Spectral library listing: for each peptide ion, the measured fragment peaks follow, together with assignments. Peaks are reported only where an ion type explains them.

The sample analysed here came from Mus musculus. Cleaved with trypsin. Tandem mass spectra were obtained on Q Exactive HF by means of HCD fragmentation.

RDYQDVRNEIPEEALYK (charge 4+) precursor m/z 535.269
101.071	10 [immonium Q]
102.055	11 [immonium E]
129.102	18 [y1-H2O]
130.086	9 [y1-NH3]
136.076	15 [immonium Y]
147.113	22 [y1]
310.176	9 [y2]
356.146	7 [int. PEE]
425.216	23 [y7²⁺]
427.181	8 [int. PEEA]
435.204	8 [b3]
499.263	12 [int. QDVR]
524.255	10 [b8²⁺]
588.775	100 [b9²⁺]
623.337	10 [y5]
678.284	18 [b5]
849.436	31 [y7]
916.428	11 [b7-NH3]
933.453	6 [b7]
Confidence: 99%

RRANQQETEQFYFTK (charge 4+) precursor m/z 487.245
101.071	11 [immonium Q]
102.056	15 [immonium E]
120.081	31 [immonium F]
129.102	51 [y1-H2O]
130.086	30 [y1-NH3]
136.076	43 [immonium Y]
147.113	56 [y1]
230.151	15 [y2-H2O]
248.160	100 [y2]
377.708	12 [b6²⁺]
442.230	29 [b7²⁺]
483.755	14 [b8-H2O²⁺]
557.272	24 [b9²⁺]
558.290	21 [y4]
621.303	17 [b10²⁺]
705.363	10 [y5]
Confidence: 99%